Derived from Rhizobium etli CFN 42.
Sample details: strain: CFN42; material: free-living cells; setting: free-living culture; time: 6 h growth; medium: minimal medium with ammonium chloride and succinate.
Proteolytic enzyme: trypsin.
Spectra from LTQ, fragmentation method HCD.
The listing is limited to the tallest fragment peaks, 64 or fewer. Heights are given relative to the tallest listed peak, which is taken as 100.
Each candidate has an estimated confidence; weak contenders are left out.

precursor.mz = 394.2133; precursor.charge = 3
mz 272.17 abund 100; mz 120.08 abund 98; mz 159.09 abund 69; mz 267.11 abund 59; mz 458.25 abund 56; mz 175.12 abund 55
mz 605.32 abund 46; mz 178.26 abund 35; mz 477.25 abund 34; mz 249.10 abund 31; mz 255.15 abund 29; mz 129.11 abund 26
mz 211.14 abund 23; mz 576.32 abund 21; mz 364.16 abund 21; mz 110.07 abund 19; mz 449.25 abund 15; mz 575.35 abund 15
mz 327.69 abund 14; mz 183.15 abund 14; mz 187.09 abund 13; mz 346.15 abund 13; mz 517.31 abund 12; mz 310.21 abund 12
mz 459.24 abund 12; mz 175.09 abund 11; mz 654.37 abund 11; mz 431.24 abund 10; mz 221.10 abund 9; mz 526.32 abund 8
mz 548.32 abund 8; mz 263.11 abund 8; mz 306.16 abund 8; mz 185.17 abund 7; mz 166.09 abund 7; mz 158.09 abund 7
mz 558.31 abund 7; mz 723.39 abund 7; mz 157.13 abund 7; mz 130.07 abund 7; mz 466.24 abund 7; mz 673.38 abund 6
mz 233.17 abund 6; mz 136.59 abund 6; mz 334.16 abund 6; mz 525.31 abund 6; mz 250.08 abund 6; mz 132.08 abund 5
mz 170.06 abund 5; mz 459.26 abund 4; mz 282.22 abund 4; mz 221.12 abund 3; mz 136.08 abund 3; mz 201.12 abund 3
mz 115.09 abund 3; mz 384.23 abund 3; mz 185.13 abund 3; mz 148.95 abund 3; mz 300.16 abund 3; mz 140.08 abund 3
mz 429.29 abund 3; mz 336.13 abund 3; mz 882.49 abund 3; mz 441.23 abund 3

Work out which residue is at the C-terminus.
Arginine, R.

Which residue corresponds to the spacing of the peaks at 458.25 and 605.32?
For a gap of 147.07, the match is phenylalanine (F), with residue mass 147.07.

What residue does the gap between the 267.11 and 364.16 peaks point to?
Gap 97.05: proline (P), residue mass 97.05.

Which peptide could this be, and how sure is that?
EHPLVFWPR (confidence 0.99)

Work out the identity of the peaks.
110.07  imm. H
120.08  imm. F
136.59  y2^2
158.09  y1-17
159.09  imm. W
175.12  y1
183.15  int PL-28
211.14  int PL
221.12  y3-17^2
249.10  b2-18
255.15  y2-17
267.11  b2
272.17  y2
306.16  int FW-28
310.21  int PLV
334.16  int FW
346.15  b3-18
364.16  b3
441.23  y3-17
449.25  y7-17^2
458.25  y3
459.24  b4-18
477.25  b4
548.32  a5
558.31  b5-18
576.32  b5
605.32  y4
723.39  b6

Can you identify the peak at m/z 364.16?
The peak at m/z 364.16 is assigned to b3, which represents the first 3 residues (EHP), charge 1+.

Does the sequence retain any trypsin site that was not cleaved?
No missed cleavages.